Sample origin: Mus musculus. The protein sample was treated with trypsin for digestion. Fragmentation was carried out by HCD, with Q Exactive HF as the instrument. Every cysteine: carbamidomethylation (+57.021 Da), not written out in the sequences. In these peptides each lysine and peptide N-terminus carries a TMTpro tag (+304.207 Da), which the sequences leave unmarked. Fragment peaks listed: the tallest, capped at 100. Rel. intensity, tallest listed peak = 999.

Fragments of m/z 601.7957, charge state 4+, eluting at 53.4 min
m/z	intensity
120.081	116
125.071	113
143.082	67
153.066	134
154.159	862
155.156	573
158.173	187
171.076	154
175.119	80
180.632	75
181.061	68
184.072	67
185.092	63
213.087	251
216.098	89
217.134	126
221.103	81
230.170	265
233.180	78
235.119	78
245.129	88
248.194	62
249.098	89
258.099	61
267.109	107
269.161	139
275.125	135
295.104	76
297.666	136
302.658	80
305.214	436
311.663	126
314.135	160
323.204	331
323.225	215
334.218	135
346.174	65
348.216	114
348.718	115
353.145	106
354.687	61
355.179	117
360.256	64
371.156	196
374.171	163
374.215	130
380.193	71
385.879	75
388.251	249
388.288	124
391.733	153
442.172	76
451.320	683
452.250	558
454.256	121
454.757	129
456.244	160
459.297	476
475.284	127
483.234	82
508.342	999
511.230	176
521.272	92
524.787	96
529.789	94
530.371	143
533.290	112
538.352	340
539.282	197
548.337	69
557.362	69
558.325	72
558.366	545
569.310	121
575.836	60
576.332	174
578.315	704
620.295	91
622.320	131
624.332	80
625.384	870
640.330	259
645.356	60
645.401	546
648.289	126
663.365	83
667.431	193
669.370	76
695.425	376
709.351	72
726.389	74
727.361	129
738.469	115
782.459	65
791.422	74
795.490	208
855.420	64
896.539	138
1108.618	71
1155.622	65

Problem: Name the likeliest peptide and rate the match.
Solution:
- M[+15.9949]STSQNS[+79.9663]IPFEHHGK [firm, 99%]

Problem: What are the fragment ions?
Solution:
y1: 451.320
y2: 508.342
y3: 645.401
y3(2+): 323.204
y4: 782.459
y4(2+): 391.733
y6(2+): 529.789
y7: 1155.622
y7(2+): 578.315
y7(3+): 385.879
b1: 452.250
b2: 539.282
b3: 640.330
b4: 727.361
b5: 855.420
y7-H2O(2+): 569.310
y9-H3PO4(2+): 669.370
y10-H3PO4(2+): 726.389
b2-CH4SO: 475.284
b2-H2O: 521.272
b3-CH4SO: 576.332
b3-H2O: 622.320
b4-CH4SO: 663.365
b4-H2O: 709.351
b5-CH4SO: 791.422
int. PFE: 374.171
int. PFEH: 511.230
int. PFEHH: 648.289
Imm-F: 120.081
whole tag: 305.214

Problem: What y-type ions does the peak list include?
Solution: y1, y2, y3, y4, y6 and y7.

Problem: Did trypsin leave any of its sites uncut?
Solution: No, none.

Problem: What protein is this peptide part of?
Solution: Isoform 2 of Casein kinase I isoform delta (Csnk1d, Q9DC28-2), residues 395 to 409.